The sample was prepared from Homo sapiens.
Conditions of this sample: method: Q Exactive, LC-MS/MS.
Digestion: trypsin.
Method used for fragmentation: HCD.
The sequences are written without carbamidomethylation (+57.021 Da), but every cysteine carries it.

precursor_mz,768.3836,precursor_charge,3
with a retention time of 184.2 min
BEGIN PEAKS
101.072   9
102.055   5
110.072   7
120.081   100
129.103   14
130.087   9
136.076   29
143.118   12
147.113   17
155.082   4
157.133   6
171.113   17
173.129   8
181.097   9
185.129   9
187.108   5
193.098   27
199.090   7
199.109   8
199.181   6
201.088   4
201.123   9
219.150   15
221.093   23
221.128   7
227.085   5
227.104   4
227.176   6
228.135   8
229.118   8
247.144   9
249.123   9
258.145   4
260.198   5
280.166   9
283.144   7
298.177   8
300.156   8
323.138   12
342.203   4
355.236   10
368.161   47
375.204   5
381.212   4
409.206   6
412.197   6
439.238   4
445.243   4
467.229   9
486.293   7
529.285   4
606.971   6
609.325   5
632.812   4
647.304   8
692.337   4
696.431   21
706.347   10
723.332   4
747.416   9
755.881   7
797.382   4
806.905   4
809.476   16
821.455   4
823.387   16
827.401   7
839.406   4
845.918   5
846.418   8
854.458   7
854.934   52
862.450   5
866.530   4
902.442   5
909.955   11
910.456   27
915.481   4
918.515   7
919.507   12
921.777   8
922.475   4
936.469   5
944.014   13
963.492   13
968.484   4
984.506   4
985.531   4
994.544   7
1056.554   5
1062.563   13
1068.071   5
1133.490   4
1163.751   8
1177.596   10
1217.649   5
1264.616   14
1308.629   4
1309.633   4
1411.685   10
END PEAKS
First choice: GYFVQPTVFSN[Deamidated]VTDEMRIAK - high
Modifications: deamidation on N11 | Error: -0.6 ppm | Matched intensity: 62% | Bond coverage: 14 of 19 | Taxon: Homo sapiens
Annotation: 101.07 imm(Q); 102.06 imm(E); 120.08 imm(F); 129.10 y1-H2O; 130.09 y1-NH3; 136.08 imm(Y); 147.11 y1; 157.13 IA-CO internal; 171.11 PT-CO internal; 181.10 PT-H2O internal; 185.13 IA internal; 193.10 a2; 199.11 PT internal; 201.12 y2-NH3; 219.15 FV-CO internal; 221.09 b2; 228.14 VQ internal; 247.14 FV internal; 280.17 PTV-H2O internal; 298.18 PTV internal; 368.16 b3; 375.20 FVQ internal; 445.24 PTVF internal; 467.23 b4; 632.81 y11++; 647.30 PTVFSN[Deamidated] internal; 692.34 b6; 706.35 y12++; 747.42 y6; 755.88 y13++; 845.92 y15-H2O++; 846.42 y15-NH3++; 854.93 y15++; 862.45 y7; 909.96 y16-H2O++; 910.46 y16-NH3++; 963.49 y8; 968.48 y17++; 1062.56 y9; 1177.60 y10; 1264.62 y11; 1411.69 y12